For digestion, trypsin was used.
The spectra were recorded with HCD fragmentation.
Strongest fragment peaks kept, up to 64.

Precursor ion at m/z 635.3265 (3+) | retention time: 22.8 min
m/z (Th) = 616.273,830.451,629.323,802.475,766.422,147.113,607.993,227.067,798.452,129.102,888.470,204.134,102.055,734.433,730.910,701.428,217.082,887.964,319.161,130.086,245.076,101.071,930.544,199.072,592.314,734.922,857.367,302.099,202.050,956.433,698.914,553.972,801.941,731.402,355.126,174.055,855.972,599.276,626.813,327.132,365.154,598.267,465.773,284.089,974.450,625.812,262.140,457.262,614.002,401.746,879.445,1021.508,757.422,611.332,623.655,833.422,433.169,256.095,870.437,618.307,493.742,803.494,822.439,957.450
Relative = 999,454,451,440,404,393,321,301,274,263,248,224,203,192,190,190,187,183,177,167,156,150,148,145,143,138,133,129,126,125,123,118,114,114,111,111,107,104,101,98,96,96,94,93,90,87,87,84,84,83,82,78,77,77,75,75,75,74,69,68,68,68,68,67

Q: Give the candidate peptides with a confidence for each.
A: EDGAAM(+15.99)RAGVQTGDRIIK
Estimated confidence: very high, 99%
Other contenders: none

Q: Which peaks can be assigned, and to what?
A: 147.113 -> y1, 701.428 -> y6, 802.475 -> y7, 401.746 -> y7(2+), 930.544 -> y8, 465.773 -> y8(2+), 730.910 -> y13(2+), 766.422 -> y14(2+), 801.941 -> y15(2+), 830.451 -> y16(2+), 553.972 -> y16(3+), 887.964 -> y17(2+), 592.314 -> y17(3+), 245.076 -> b2, 302.099 -> b3, 974.450 -> b10, 879.445 -> b17(2+), 129.102 -> y1-H2O, 130.086 -> y1-NH3, 457.262 -> y8-NH3(2+), 757.422 -> y14-H2O(2+), 798.452 -> y16-CH4SO(2+), 855.972 -> y17-CH4SO(2+), 227.067 -> b2-H2O, 284.089 -> b3-H2O, 355.126 -> b4-H2O, 365.154 -> b7-H2O(2+), 857.367 -> b9-H2O, 956.433 -> b10-H2O, 870.437 -> b17-H2O(2+), 102.055 -> a1, 217.082 -> a2, 629.323 -> parent-H2O(3+), 101.071 -> immonium Q, 888.470 -> y17(2+) isotope